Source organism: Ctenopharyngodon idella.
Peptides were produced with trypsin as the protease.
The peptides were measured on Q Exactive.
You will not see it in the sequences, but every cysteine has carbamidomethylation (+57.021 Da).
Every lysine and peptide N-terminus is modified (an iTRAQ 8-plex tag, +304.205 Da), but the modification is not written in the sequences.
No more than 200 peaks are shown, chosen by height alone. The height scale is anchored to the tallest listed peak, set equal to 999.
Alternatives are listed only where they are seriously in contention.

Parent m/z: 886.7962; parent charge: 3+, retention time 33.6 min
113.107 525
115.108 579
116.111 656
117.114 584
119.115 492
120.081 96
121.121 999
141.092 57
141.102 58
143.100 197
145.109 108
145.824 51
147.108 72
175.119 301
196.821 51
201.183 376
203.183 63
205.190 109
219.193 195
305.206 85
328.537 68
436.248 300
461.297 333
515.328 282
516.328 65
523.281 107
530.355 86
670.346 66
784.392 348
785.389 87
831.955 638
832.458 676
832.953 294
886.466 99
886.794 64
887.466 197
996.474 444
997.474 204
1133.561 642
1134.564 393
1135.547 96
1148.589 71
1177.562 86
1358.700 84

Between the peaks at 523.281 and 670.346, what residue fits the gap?
Observed 147.065, residue mass 147.068, matched to phenylalanine (F).

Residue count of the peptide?
Residue count: 17.

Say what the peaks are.
ion	m/z
y1 +R	175.119
y4 +QLV	515.328
y9	1133.561
y11(2+) +PK	831.955
b1 +M	436.248
b2 +S	523.281
b3 +F	670.346
b4 +N	784.392
b6 +PD	996.474
precursor(3+)	886.794
PK internal	530.355
reporter	113.107
reporter	115.108
reporter	116.111
reporter	117.114
reporter	119.115
reporter	121.121
y4 isotope	516.328
b4 isotope	785.389
y11(2+) isotope	832.458
y11(2+) 2nd isotope	832.953
b6 isotope	997.474
y9 isotope	1134.564

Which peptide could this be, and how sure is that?
MSFNPDPKPEYNDQLVR [99%]

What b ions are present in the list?
b1, b2, b3, b4 and b6.

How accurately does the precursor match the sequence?
m/z calculated: 886.7984. Resulting error: -2.5 ppm.

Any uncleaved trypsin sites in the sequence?
Zero missed sites.